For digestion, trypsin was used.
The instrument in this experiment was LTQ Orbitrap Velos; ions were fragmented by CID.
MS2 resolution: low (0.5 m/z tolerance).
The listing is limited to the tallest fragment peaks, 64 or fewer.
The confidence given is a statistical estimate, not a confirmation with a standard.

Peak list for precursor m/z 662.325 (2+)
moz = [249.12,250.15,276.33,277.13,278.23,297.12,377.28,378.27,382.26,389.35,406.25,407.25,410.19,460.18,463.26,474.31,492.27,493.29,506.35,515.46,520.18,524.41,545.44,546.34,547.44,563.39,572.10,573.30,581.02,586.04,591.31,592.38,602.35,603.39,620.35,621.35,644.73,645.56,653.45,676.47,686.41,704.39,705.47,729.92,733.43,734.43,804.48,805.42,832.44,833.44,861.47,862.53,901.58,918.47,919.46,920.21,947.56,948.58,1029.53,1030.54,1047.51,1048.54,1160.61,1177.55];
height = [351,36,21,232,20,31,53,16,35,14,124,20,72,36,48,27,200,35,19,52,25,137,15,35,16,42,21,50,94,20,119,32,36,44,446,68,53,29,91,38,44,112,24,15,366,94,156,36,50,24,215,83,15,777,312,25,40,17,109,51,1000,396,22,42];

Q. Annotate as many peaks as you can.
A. 276.33: y2 +EK | 377.28: y3 +T | 492.27: y4 +D | 620.35: y5 +Q | 733.43: y6 +I | 804.48: y7 +A | 861.47: y8 +G | 918.47: y9 +G | 1047.51: y10 +E | 524.41: y10++ | 581.02: y11++ +L | 277.13: b2 +YL | 406.25: b3 +E | 463.26: b4 +G | 520.18: b5 +G | 591.31: b6 +A | 704.39: b7 +I | 832.44: b8 +Q | 947.56: b9 +D | 1177.55: b11 +TE | 474.31: y4-H2O | 602.35: y5-H2O | 603.39: y5-NH3 | 1029.53: y10-H2O | 573.30: b6-H2O | 686.41: b7-H2O | 249.12: a2 | 563.39: a6 | 676.47: a7 | 653.45: precursor-H2O++ | 407.25: b3 iso1 | 493.29: y4 iso1 | 592.38: b6 iso1 | 621.35: y5 iso1 | 705.47: b7 iso1 | 734.43: y6 iso1 | 805.42: y7 iso1 | 833.44: b8 iso1 | 862.53: y8 iso1 | 919.46: y9 iso1 | 948.58: b9 iso1

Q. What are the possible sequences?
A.
  YLEGGAIQDTEK: confident, 99%

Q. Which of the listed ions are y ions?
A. y2, y3, y4, y5, y6, y7, y8, y9, y10 and y11.

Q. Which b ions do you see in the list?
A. b2, b3, b4, b5, b6, b7, b8, b9 and b11.

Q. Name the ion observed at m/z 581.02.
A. The identity of the m/z 581.02 peak is y11++: the last 11 residues (LEGGAIQDTEK), charge 2+.

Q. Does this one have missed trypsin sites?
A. None present.